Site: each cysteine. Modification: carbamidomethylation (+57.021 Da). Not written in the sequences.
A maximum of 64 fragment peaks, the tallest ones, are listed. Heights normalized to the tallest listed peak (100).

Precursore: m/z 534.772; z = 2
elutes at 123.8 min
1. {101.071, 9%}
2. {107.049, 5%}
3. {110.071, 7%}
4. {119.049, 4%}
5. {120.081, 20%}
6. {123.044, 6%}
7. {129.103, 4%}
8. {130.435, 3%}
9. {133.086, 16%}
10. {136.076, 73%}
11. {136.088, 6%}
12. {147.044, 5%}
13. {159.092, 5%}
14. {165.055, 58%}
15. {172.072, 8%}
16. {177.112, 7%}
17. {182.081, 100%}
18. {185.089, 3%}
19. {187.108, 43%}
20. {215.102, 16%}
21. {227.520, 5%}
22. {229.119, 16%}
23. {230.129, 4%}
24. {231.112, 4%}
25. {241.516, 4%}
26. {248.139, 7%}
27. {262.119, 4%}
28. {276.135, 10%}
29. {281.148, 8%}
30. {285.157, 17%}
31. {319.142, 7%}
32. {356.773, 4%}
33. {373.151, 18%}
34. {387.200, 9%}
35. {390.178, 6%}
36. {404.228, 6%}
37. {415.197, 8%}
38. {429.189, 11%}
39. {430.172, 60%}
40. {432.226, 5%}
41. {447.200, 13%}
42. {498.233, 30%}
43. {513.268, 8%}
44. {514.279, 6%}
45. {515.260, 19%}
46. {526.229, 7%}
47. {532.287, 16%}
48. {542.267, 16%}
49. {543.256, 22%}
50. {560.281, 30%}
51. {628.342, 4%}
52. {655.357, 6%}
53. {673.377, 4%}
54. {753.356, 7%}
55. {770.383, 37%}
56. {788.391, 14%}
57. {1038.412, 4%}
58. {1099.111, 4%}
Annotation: 182.081 y1; 281.148 y2; 276.135 b2; 390.178 b3; 447.200 b4; 560.281 b5; 673.377 b6; 788.391 b7; 373.151 b3-NH3; 429.189 b4-H2O; 430.172 b4-NH3; 542.267 b5-H2O; 543.256 b5-NH3; 655.357 b6-H2O; 770.383 b7-H2O; 101.071 a1; 248.139 a2; 532.287 a5; 172.072 int(NG); 187.108 int(DV-CO); 215.102 int(DV); 229.119 int(LD); 262.119 int(FN); 285.157 int(NGL); 319.142 int(FNG); 432.226 int(FNGL); 120.081 Imm-F; 136.076 Imm-Y
Best match: QFNGLLDVY
How sure: 0.50
Other contenders: QFNGLIDVY, probability 0.50

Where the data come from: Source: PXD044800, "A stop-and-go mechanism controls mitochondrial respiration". Species: Saccharomyces cerevisiae. Mitochondria solubilised in digitonin for blue-native PAGE slices, or in Laemmli buffer for SDS-PAGE sections; in-gel tryptic digestion; nano-LC C18 reversed phase; Orbitrap Exploris 480, positive mode, data-dependent HCD MS/MS, label-free. Recorded for this sample: material: mitochondria. Enzyme: trypsin. Which instrument? Orbitrap Exploris 480.